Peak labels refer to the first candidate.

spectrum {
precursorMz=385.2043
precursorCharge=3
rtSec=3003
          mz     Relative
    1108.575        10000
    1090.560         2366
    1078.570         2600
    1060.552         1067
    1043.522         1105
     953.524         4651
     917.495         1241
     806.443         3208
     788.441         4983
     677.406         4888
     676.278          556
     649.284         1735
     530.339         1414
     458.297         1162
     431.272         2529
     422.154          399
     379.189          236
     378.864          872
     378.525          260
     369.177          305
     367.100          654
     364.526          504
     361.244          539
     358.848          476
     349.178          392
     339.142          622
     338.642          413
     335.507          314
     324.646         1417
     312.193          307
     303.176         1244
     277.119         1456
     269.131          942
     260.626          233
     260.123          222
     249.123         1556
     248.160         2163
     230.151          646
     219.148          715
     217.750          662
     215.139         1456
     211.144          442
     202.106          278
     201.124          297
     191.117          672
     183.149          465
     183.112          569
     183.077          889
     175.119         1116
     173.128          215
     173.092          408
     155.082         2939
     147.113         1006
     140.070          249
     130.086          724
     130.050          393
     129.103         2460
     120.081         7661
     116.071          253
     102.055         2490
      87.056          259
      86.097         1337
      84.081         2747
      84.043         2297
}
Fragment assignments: y1+ at 175.119; y2+ at 303.176; y3+ at 431.272; y4+ at 530.339; y5+ at 677.406; y6+ at 806.443; y7+ at 953.524; y6-H2O+ at 788.441; b2-H2O+ at 183.077; a1+ at 102.055; a2+ at 173.092; immonium E-H2O at 84.043; immonium K-NH3 at 84.081; immonium F at 120.081
Putative peptide: EAFEFVKQR, very strong
Modified residues: none | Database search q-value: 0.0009

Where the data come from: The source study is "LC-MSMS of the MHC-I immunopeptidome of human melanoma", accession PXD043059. Sample species: Homo sapiens. Sample details: extract: MHC class I immunoprecipitated peptides. Keep in mind that nobody digested this sample with a protease before measuring it. For these measurements the instrument was orbitrap.